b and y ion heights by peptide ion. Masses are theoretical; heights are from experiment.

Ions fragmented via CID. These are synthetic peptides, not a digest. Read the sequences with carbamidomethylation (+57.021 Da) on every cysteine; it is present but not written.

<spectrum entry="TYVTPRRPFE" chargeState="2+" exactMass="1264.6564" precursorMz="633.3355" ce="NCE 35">
<mass>265.118 295.129 364.187 392.182 401.222 437.748 451.746 465.234 486.275 501.280 548.283 559.809 562.287 582.812 704.384 718.388 801.437 874.489 902.484 971.542 1001.553 1118.611 1164.616</mass>
<intensity>51 5 15 29 19 24 7 8 13 17 21 100 2 10 1 7 12 20 6 1 4 3 1</intensity>
<annotation>"b2" "y2" "b3" "y3" "y6++" "b7++" "y7++" "b4" "b8++" "y8++" "y4" "b9++" "b5" "y9++" "y5" "b6" "y6" "b7" "y7" "b8" "y8" "b9" "y9"</annotation>
</spectrum>

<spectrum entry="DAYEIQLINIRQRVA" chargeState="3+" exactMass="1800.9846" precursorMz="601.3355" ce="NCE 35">
<mass>173.116 187.071 189.123 237.145 315.196 345.224 350.135 371.738 428.759 473.283 479.177 485.301 541.843 592.261 605.873 629.384 662.415 665.362 720.320 726.936 729.391 742.468 807.442 808.468 833.404 856.511 856.976 946.488 969.595 1060.531 1082.679 1173.615</mass>
<intensity>1 2 1 1 2 1 7 3 28 3 14 22 12 13 2 1 82 1 3 86 2 1 1 100 6 1 1 6 1 1 1 1</intensity>
<annotation>"y3++" "b2" "y2" "y4++" "y5++" "y3" "b3" "y6++" "y7++" "y4" "b4" "y8++" "y9++" "b5" "y10++" "y5" "y11++" "b11++" "b6" "y12++" "b12++" "y6" "b13++" "y13++" "b7" "y7" "b14++" "b8" "y8" "b9" "y9" "b10"</annotation>
</spectrum>

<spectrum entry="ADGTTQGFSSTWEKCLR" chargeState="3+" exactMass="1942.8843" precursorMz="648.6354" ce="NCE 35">
<mass>187.071 244.093 288.203 345.140 353.189 446.188 446.229 448.234 496.753 540.269 574.247 576.329 583.785 631.268 657.319 685.830 705.371 749.859 778.337 800.383 828.852 850.907 865.369 879.417 885.394 891.451 936.931 952.401 992.498 1053.448 1079.530</mass>
<intensity>1 2 1 4 1 3 3 2 3 5 18 1 14 20 7 73 2 48 3 100 1 15 1 68 1 1 6 1 1 1 1</intensity>
<annotation>"b2" "b3" "y2" "b4" "y5++" "b5" "y6++" "y3" "y7++" "y8++" "b6" "y4" "y9++" "b7" "y10++" "y11++" "y5" "y12++" "b8" "y13++" "b15++" "y14++" "b9" "y15++" "b16++" "y6" "y16++" "b10" "y7" "b11" "y8"</annotation>
</spectrum>

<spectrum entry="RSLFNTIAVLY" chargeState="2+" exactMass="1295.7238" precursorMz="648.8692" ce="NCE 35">
<mass>182.081 244.140 295.165 309.672 357.224 360.195 394.234 416.737 452.256 465.271 501.790 504.293 558.332 578.355 618.336 679.403 719.383 793.445 832.468 903.505 940.514 1002.573 1053.598 1115.657</mass>
<intensity>1 1 28 1 1 1 3 2 15 5 92 1 100 1 1 1 2 1 13 17 1 67 1 5</intensity>
<annotation>"y1" "b2" "y2" "b5++" "b3" "b6++" "y3" "b7++" "b8++" "y4" "b9++" "b4" "b10++" "y5" "b5" "y6" "b6" "y7" "b7" "b8" "y8" "b9" "y9" "b10"</annotation>
</spectrum>

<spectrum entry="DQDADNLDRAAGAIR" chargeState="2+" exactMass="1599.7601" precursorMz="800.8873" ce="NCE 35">
<mass>244.093 288.203 357.722 359.120 359.240 415.236 416.262 430.157 471.778 487.299 528.799 545.184 557.742 558.336 586.313 593.260 621.771 621.831 657.289 659.227 679.345 713.831 714.437 743.374 772.311 829.464 887.338 942.548 1043.439 1056.591 1114.476 1171.618 1185.513 1242.535 1242.655 1313.572 1357.682 1426.656</mass>
<intensity>1 1 17 2 2 1 3 1 1 4 86 1 1 10 3 1 81 81 1 1 7 1 23 100 3 1 5 1 2 1 1 1 2 1 1 3 1 7</intensity>
<annotation>"b2" "y2" "y7++" "b3" "y3" "y8++" "y4" "b4" "y9++" "y5" "y10++" "b5" "b10++" "y6" "y11++" "b11++" "b12++" "y12++" "b13++" "b6" "y13++" "b14++" "y7" "y14++" "b7" "y8" "b8" "y9" "b9" "y10" "b10" "y11" "b11" "b12" "y12" "b13" "y13" "b14"</annotation>
</spectrum>

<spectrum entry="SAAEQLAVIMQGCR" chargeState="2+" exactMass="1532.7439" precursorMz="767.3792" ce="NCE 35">
<mass>230.114 335.150 359.156 392.171 432.215 487.215 520.230 524.276 588.305 600.299 651.270 671.336 688.345 764.354 770.404 863.423 883.488 934.460 1014.529 1047.544 1142.587 1175.602 1199.609 1304.645 1359.640 1375.682 1446.719</mass>
<intensity>1 9 4 39 1 5 47 1 3 20 100 23 6 3 6 53 56 58 33 19 26 8 9 1 6 1 1</intensity>
<annotation>"b3" "y2" "b4" "y3" "y7++" "b5" "y4" "y9++" "y10++" "b6" "y5" "b7" "y12++" "y6" "b8" "y7" "b9" "y8" "b10" "y9" "b11" "y10" "b12" "y11" "b13" "y12" "y13"</annotation>
</spectrum>

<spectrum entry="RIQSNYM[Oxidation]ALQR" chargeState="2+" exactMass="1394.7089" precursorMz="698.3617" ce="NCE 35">
<mass>270.192 300.167 303.178 381.698 398.251 399.202 416.262 455.216 485.283 487.299 490.735 547.277 563.769 599.326 611.306 620.311 634.334 762.389 797.397 909.425 911.440 980.462 998.472 1093.546 1126.531 1221.604 1239.615</mass>
<intensity>8 1 11 11 28 32 17 26 40 34 31 4 5 38 7 5 12 50 14 47 13 92 22 96 17 100 62</intensity>
<annotation>"b2" "b5++" "y2" "b6++" "b3" "y6++" "y3" "b7++" "b4" "y4" "b8++" "b9++" "y9++" "b5" "b10++" "y10++" "y5" "b6" "y6" "b7" "y7" "b8" "y8" "b9" "y9" "b10" "y10"</annotation>
</spectrum>

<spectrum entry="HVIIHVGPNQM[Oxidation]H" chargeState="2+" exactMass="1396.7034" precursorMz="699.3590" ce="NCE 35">
<mass>237.135 303.112 350.148 350.219 399.682 427.256 431.171 463.303 468.211 484.277 524.753 545.214 548.307 581.295 600.362 621.824 630.830 642.266 699.288 699.430 756.452 798.356 853.504 935.415 967.547 1048.499 1095.606 1161.583 1242.641 1260.652</mass>
<intensity>33 9 45 45 2 1 5 45 6 1 5 11 8 14 59 43 56 36 1 1 36 56 4 84 8 46 15 100 29 7</intensity>
<annotation>"b2" "y2" "y6++" "b3" "y7++" "b8++" "y3" "b4" "y8++" "b9++" "y9++" "y4" "b10++" "y10++" "b5" "b11++" "y11++" "y5" "y6" "b6" "b7" "y7" "b8" "y8" "b9" "y9" "b10" "y10" "b11" "y11"</annotation>
</spectrum>

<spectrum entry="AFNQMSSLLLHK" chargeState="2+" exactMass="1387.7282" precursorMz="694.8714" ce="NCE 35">
<mass>219.113 284.172 333.156 397.256 399.248 461.214 510.340 528.797 585.819 592.255 621.819 623.424 659.353 679.287 710.456 766.319 797.488 879.403 928.528 992.487 1056.587 1105.571 1170.630 1242.630 1317.698</mass>
<intensity>3 16 6 20 1 13 28 4 76 21 3 15 19 7 27 2 100 6 74 12 23 12 18 25 1</intensity>
<annotation>"b2" "y2" "b3" "y3" "y7++" "b4" "y4" "y9++" "y10++" "b5" "b11++" "y5" "y11++" "b6" "y6" "b7" "y7" "b8" "y8" "b9" "y9" "b10" "y10" "b11" "y11"</annotation>
</spectrum>

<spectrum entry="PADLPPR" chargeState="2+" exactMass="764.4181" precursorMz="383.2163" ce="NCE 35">
<mass>169.097 175.119 241.658 272.172 284.124 299.171 334.690 369.224 397.208 482.309 494.261 591.314 597.336 668.373</mass>
<intensity>22 3 1 3 38 1 1 100 26 25 2 1 73 20</intensity>
<annotation>"b2" "y1" "y4++" "y2" "b3" "y5++" "y6++" "y3" "b4" "y4" "b5" "b6" "y5" "y6"</annotation>
</spectrum>

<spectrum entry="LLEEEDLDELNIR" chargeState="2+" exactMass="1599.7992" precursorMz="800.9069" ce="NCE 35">
<mass>227.175 288.203 356.218 402.246 485.261 494.259 515.330 558.780 614.303 623.302 644.373 687.823 729.330 744.365 759.400 842.414 872.484 957.441 987.511 1086.484 1116.553 1199.568 1245.596 1313.611 1374.638 1426.695 1487.722</mass>
<intensity>2 14 8 51 18 1 47 1 15 1 43 51 28 7 100 37 36 27 67 26 47 29 37 15 29 18 1</intensity>
<annotation>"b2" "y2" "b3" "y3" "b4" "y8++" "y4" "y9++" "b5" "y10++" "y5" "y11++" "b6" "y12++" "y6" "b7" "y7" "b8" "y8" "b9" "y9" "b10" "y10" "b11" "y11" "b12" "y12"</annotation>
</spectrum>

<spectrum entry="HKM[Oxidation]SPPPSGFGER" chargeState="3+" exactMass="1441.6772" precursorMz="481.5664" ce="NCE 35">
<mass>175.119 181.095 207.102 250.618 254.629 266.161 283.140 299.144 304.162 347.671 361.183 375.182 396.197 413.197 423.709 439.713 468.224 472.235 500.229 508.251 541.758 565.273 570.269 589.269 597.281 634.790 652.305 653.316 694.334 749.358 791.387 846.410 878.419 935.440 943.463 1177.531</mass>
<intensity>7 1 1 1 2 4 1 23 3 68 9 7 21 2 18 20 6 57 13 8 5 28 2 2 8 20 36 20 2 100 1 18 1 1 1 1</intensity>
<annotation>"y1" "y3++" "b3++" "b4++" "y4++" "b2" "y5++" "b5++" "y2" "b6++" "y3" "y7++" "b7++" "b3" "y8++" "b8++" "b9++" "y9++" "b4" "y4" "b10++" "y5" "b11++" "y11++" "b5" "b12++" "y6" "y12++" "b6" "y7" "b7" "y8" "b8" "b9" "y9" "y11"</annotation>
</spectrum>

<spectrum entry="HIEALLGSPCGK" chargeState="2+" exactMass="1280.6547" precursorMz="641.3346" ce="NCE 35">
<mass>204.134 251.150 303.139 364.165 380.193 411.229 416.223 451.230 461.218 516.263 548.250 564.314 572.805 605.271 677.398 718.355 734.420 821.452 831.439 902.476 918.504 1031.519 1078.535 1135.556 1144.603</mass>
<intensity>1 23 1 2 4 1 1 8 25 1 14 26 2 57 37 31 11 17 15 22 1 100 5 3 14</intensity>
<annotation>"y2" "b2" "y6++" "y3" "b3" "b8++" "y8++" "b4" "y4" "y10++" "y5" "b5" "y11++" "y6" "b6" "y7" "b7" "b8" "y8" "y9" "b9" "y10" "b10" "b11" "y11"</annotation>
</spectrum>

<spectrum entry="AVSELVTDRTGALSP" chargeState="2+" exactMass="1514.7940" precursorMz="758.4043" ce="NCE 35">
<mass>258.145 316.187 351.201 387.187 387.224 444.245 459.238 486.261 500.271 536.785 545.293 565.296 565.314 599.340 600.815 657.357 673.352 700.873 815.415 816.421 917.469 971.516 1016.537 1072.563 1129.585 1129.621 1200.622 1258.664 1313.706 1345.696 1400.738</mass>
<intensity>1 1 1 1 1 1 1 1 1 1 1 1 1 3 7 15 1 100 1 2 4 4 2 3 3 3 6 1 27 1 6</intensity>
<annotation>"b3" "y3" "y7++" "b4" "y4" "y5" "y9++" "b9++" "b5" "b10++" "y6" "b11++" "y11++" "b6" "b12++" "b13++" "y13++" "b14++" "b8" "y8" "y9" "b9" "y10" "b10" "b11" "y11" "b12" "y12" "b13" "y13" "b14"</annotation>
</spectrum>